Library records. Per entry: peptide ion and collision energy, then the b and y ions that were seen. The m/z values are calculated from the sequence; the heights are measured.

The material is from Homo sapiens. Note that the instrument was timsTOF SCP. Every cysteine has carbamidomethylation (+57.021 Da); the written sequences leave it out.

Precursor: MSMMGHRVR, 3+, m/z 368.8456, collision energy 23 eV
(219.080, 30%) [b2]
(274.187, 27%) [y2]
(284.177, 30%) [y4^2]
(312.688, 47%) [y5^2]
(378.208, 54%) [y6^2]
(430.288, 27%) [y3]
(443.729, 60%) [y7^2]
(487.245, 100%) [y8^2]
(624.369, 20%) [y5]
(755.409, 8%) [y6]

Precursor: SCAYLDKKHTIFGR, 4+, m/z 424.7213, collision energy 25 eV
(319.107, 48%) [b3]
(365.703, 52%) [y6^2]
(379.209, 100%) [y3]
(482.170, 37%) [b4]
(492.293, 80%) [y4]
(493.798, 42%) [y8^2]
(551.312, 52%) [y9^2]
(552.269, 53%) [b9^2]
(593.341, 31%) [y5]
(602.793, 6%) [b10^2]
(607.854, 31%) [y10^2]
(689.385, 54%) [y11^2]
(730.399, 85%) [y6]
(858.494, 51%) [y7]
(1101.616, 14%) [y9]

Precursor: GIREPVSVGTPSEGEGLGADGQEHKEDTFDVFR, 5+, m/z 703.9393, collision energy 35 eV
(277.158, 24%) [b5^2]
(322.187, 38%) [y2]
(327.214, 11%) [b3]
(421.256, 100%) [y3]
(448.253, 55%) [b9^2]
(456.257, 36%) [b4]
(498.777, 51%) [b10^2]
(514.738, 39%) [y8^2]
(536.283, 54%) [y4]
(553.309, 45%) [b5]
(578.785, 59%) [y9^2]
(647.315, 32%) [y10^2]
(652.378, 68%) [b6]
(683.351, 35%) [y5]
(683.852, 45%) [b14^2]
(711.836, 45%) [y11^2]
(739.410, 54%) [b7]
(748.373, 12%) [b15^2]
(775.865, 15%) [y12^2]
(776.884, 60%) [b16^2]
(784.399, 27%) [y6]
(804.376, 35%) [y13^2]
(838.478, 12%) [b8]
(861.890, 22%) [y14^2]
(895.500, 30%) [b9]
(897.408, 25%) [y15^2]
(899.426, 18%) [y7]
(925.919, 76%) [y16^2]
(982.461, 42%) [y17^2]
(983.479, 52%) [b21^2]
(996.547, 21%) [b10]
(1010.972, 38%) [y18^2]
(1028.468, 12%) [y8]
(1047.509, 29%) [b22^2]
(1156.563, 6%) [y9]
(1168.525, 27%) [y21^2]

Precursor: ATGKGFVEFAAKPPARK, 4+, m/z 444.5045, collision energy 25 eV
(284.682, 37%) [y5^2]
(348.729, 52%) [y6^2]
(374.251, 25%) [y3]
(384.248, 41%) [y7^2]
(415.230, 24%) [b5]
(419.767, 42%) [y8^2]
(471.304, 25%) [y4]
(493.301, 39%) [y9^2]
(557.822, 55%) [y10^2]
(562.298, 20%) [b6]
(568.357, 100%) [y5]
(661.367, 22%) [b7]
(696.452, 24%) [y6]
(709.401, 30%) [y13^2]
(767.489, 20%) [y7]
(790.409, 20%) [b8]
(838.526, 20%) [y8]
(937.478, 33%) [b9]

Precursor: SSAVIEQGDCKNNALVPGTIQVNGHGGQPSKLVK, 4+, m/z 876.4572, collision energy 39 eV
(246.108, 57%) [b3]
(345.177, 100%) [b4]
(359.265, 48%) [y3]
(587.304, 46%) [b6]
(611.339, 53%) [y12^2]
(660.873, 99%) [y13^2]
(671.445, 17%) [y6]
(702.315, 55%) [b13^2]
(715.362, 38%) [b7]
(737.833, 50%) [b14^2]
(772.384, 35%) [b8]
(781.444, 32%) [y15^2]
(794.375, 72%) [b15^2]
(909.005, 23%) [y18^2]
(913.547, 34%) [y9]
(958.539, 32%) [y19^2]
(1015.081, 33%) [y20^2]

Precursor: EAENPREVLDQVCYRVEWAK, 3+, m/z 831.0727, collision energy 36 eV
(218.150, 47%) [y2]
(404.229, 100%) [y3]
(605.805, 54%) [y9^2]
(641.307, 59%) [b11^2]
(669.835, 71%) [y10^2]
(788.441, 42%) [y6]
(826.369, 9%) [b7]
(833.424, 18%) [y13^2]
(925.437, 9%) [b8]
(930.439, 60%) [b15^2]
(951.505, 29%) [y7]
(979.973, 59%) [b16^2]
(1038.521, 30%) [b9]
(1111.535, 19%) [y8]
(1153.548, 76%) [b10]

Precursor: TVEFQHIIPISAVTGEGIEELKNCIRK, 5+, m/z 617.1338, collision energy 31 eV
(303.214, 38%) [y2]
(371.680, 72%) [b6^2]
(409.737, 49%) [y6^2]
(428.222, 95%) [b7^2]
(466.279, 63%) [y7^2]
(477.234, 73%) [b4]
(484.764, 58%) [b8^2]
(530.800, 40%) [y8^2]
(533.290, 64%) [b9^2]
(576.329, 45%) [y4]
(595.322, 62%) [y9^2]
(605.293, 31%) [b5]
(651.864, 47%) [y10^2]
(668.867, 45%) [b12^2]
(680.374, 86%) [y11^2]
(690.372, 47%) [y5]
(718.401, 29%) [b13^2]
(742.352, 33%) [b6]
(744.896, 100%) [y12^2]
(768.925, 48%) [b14^2]
(773.406, 78%) [y13^2]
(797.435, 18%) [b15^2]
(818.466, 20%) [y6]
(823.930, 64%) [y14^2]
(855.436, 39%) [b7]
(873.464, 70%) [y15^2]
(931.551, 45%) [y7]
(952.499, 77%) [y17^2]
(968.520, 29%) [b8]
(1065.573, 17%) [b9]
(1189.636, 47%) [y9]